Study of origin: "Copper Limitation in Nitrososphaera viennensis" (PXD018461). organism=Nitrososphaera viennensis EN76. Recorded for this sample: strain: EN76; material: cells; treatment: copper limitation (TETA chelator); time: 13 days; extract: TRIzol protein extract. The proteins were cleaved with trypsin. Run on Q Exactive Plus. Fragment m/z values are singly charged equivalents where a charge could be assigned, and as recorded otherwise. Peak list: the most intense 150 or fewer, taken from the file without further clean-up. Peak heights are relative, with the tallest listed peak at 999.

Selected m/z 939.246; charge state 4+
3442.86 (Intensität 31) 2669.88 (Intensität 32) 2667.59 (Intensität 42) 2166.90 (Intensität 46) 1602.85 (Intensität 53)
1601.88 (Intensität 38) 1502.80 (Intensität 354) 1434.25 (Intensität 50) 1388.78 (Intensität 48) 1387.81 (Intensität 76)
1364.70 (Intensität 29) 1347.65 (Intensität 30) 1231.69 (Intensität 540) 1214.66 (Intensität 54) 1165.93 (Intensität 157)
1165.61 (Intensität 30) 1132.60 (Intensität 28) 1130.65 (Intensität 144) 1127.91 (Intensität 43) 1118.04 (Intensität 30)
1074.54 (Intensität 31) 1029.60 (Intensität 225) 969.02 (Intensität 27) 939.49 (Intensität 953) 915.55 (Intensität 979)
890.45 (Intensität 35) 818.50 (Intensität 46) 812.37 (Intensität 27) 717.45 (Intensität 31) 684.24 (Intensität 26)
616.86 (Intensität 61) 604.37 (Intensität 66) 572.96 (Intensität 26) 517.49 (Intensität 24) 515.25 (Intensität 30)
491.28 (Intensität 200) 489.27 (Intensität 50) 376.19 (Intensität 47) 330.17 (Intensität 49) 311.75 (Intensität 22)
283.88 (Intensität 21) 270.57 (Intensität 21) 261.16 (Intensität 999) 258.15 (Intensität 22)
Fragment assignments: y2-H2O = 258.15, b2 = 261.16, int. LDT = 330.17, int. FLD = 376.19, b4 = 489.27, y4 = 491.28, y5 = 604.37, y6 = 717.45, y7 = 818.50, y8 = 915.55, y9 = 1029.60, y10 = 1130.65, y11-NH3 = 1214.66, y11 = 1231.69, y13 = 1387.81, y14 = 1502.80, y15 = 1601.88
Ranking:
1. IFLDTANLDSIKKYNDMGLVDGVTTNPTLLSKEK [highly likely, 90%]
Bond coverage: 13 of 33
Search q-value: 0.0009
Protein match: Probable transaldolase (tal, A0A060HKM8)
Order taken from the database: I1-F2, L3-D4, T5-L19, G22-V23, S31-K34